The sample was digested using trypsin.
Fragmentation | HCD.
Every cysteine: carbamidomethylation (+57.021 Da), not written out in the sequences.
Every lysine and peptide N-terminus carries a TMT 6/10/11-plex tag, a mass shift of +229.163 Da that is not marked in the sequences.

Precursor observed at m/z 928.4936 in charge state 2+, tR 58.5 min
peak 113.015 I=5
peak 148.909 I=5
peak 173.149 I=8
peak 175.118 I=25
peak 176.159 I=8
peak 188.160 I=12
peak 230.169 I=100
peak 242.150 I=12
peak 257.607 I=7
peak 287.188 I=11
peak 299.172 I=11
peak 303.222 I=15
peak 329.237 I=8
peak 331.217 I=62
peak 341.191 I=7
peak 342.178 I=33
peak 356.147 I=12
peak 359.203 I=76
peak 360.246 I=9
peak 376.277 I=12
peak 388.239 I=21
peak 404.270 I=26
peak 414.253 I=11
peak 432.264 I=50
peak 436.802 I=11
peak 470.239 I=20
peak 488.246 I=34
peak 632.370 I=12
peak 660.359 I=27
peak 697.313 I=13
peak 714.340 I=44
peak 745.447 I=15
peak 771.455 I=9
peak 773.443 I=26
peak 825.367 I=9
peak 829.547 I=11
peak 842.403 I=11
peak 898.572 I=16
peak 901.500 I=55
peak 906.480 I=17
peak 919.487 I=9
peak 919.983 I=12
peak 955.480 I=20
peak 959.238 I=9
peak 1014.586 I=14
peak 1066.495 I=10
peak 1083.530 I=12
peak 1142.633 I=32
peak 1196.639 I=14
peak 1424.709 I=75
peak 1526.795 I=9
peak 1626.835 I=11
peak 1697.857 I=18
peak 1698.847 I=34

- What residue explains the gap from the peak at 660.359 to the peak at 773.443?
  Difference 113.084, in line with leucine or isoleucine (L/I) (residue mass 113.084).

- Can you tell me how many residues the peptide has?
  A total of 14 residues.

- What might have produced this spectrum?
  TTPMLQLQPEEPSR (99%)

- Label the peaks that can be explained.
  {"175.118": "y1 +R", "359.203": "y3 +PS", "488.246": "y4 +E", "714.340": "y6 +PE", "842.403": "y7 +Q", "955.480": "y8 +L", "1083.530": "y9 +Q", "1196.639": "y10 +L", "1424.709": "y12 +PM", "331.217": "b1 +T", "432.264": "b2 +T", "660.359": "b4 +PM", "773.443": "b5 +L", "901.500": "b6 +Q", "1014.586": "b7 +L", "1142.633": "b8 +Q", "341.191": "y3-H2O", "342.178": "y3-NH3", "470.239": "y4-H2O", "697.313": "y6-NH3", "825.367": "y7-NH3", "414.253": "b2-H2O", "303.222": "a1", "404.270": "a2", "745.447": "a5", "919.487": "parent-H2O++", "919.983": "parent-NH3++", "242.150": "internal-LQ", "356.147": "internal-PEE", "230.169": "intact tag"}

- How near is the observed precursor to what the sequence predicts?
  A theoretical m/z of 928.4929 puts the error at +0.8 ppm.